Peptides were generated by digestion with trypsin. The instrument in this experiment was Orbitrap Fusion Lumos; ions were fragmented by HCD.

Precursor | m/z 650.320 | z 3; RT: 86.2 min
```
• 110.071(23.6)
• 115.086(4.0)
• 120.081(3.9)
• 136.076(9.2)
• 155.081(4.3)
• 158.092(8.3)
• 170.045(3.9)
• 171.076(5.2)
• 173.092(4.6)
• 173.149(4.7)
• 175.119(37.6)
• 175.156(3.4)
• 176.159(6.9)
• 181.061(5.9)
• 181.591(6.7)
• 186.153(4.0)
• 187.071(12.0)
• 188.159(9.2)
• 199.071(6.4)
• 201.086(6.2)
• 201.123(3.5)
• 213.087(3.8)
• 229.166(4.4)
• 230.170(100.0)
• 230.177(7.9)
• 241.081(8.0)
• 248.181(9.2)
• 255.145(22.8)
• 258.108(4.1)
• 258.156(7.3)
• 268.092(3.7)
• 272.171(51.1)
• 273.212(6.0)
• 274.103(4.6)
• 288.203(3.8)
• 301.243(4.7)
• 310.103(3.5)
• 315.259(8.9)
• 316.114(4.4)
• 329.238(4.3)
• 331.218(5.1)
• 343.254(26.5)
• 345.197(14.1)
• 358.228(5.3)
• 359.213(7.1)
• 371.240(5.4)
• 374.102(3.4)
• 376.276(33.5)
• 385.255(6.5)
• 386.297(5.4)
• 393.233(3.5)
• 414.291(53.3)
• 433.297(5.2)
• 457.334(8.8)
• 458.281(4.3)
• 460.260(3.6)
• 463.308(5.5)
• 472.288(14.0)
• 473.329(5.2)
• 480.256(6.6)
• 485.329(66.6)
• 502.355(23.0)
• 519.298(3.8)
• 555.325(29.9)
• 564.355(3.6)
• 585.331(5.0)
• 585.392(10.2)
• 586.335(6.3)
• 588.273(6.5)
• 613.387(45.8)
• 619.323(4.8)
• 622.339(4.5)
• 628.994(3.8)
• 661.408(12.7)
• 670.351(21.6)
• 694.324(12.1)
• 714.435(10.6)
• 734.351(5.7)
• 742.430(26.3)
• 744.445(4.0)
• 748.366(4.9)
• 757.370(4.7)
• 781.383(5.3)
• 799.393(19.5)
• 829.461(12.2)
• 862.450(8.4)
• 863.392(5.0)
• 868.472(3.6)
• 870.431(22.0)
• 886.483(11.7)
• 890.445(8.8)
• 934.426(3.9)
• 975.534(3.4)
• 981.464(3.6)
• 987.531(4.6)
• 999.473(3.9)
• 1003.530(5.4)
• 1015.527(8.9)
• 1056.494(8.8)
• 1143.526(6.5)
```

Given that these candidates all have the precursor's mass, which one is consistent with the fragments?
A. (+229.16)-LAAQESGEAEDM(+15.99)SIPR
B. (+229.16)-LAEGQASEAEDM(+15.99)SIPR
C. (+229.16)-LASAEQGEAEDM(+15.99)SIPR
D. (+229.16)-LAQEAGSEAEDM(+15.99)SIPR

Option A, (+229.16)-LAAQESGEAEDM(+15.99)SIPR. Matched fragment ions of the b and y series: 16 for A, 12 for B, 13 for C and 13 for D.

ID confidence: 0.99
Labelled peaks: whole tag (230.170) | b3 (485.329) | b2 (414.291) | y2 (272.171) | b4 (613.387) | y1 (175.119) | y5-CH4SO (555.325) | b1 (343.254) | b5 (742.430) | y2-NH3 (255.145) | y8-CH4SO (870.431) | y6-CH4SO (670.351) | y7-CH4SO (799.393) | y4 (472.288) | b6 (829.461) | b7 (886.483) | a5 (714.435) | a4 (585.392) | b8 (1015.527) | a1 (315.259) | a3 (457.334) | y10-CH4SO (1056.494) | y1-NH3 (158.092) | y3 (385.255) | y11-CH4SO (1143.526) | y6 (734.351) | a2 (386.297) | y7 (863.392) | y5 (619.323) | a8 (987.531) | internal ESG (274.103) | internal AED (316.114) | internal GEA (258.108) | y9-CH4SO (999.473) | y8 (934.426) | b7-H2O (868.472)